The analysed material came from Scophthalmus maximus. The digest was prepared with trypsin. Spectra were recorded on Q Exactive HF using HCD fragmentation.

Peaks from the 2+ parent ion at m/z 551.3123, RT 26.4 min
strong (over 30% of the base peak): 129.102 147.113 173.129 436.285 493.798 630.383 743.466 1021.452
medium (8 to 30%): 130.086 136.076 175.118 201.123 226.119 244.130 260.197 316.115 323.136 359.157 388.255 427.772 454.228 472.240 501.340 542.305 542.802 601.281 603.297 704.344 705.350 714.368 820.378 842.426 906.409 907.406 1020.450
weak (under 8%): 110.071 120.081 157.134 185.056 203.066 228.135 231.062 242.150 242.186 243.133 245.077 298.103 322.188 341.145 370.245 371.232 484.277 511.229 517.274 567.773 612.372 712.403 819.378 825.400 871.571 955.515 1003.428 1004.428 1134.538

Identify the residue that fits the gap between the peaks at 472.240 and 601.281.
The separation is 129.041, consistent with glutamate (E) at residue mass 129.043.

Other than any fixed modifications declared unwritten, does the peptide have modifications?
Nope.

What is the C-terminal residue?
It is lysine (K).

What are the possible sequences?
DDKLEIQLK (very high)

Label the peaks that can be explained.
y_1: 147.113
y_2: 260.197
y_3: 388.255
y_4: 501.340
y_5: 630.383
y_6: 743.466
y_7++: 436.285
y_8++: 493.798
b_2: 231.062
b_3: 359.157
b_4: 472.240
b_5: 601.281
b_6: 714.368
b_7: 842.426
b_8: 955.515
y_1-H2O: 129.102
y_1-NH3: 130.086
y_2-H2O: 242.186
y_3-H2O: 370.245
y_3-NH3: 371.232
y_5-H2O: 612.372
y_7-NH3++: 427.772
b_3-H2O: 341.145
b_4-H2O: 454.228
b_7-NH3: 825.400
a_2: 203.066
precursor-H2O++: 542.305
precursor-NH3++: 542.802
internal IQ: 242.150
internal LE: 243.133
internal DK: 244.130
internal LEIQ: 484.277
Likely co-fragmented peptide: SLEDAINSDTSGHFR (3+, m/z 550.26): y_1 175.118, b_2 201.123, y_2 322.188, y_5 603.297, y_6 704.344, y_7 819.378, y_8 906.409, y_9 1020.450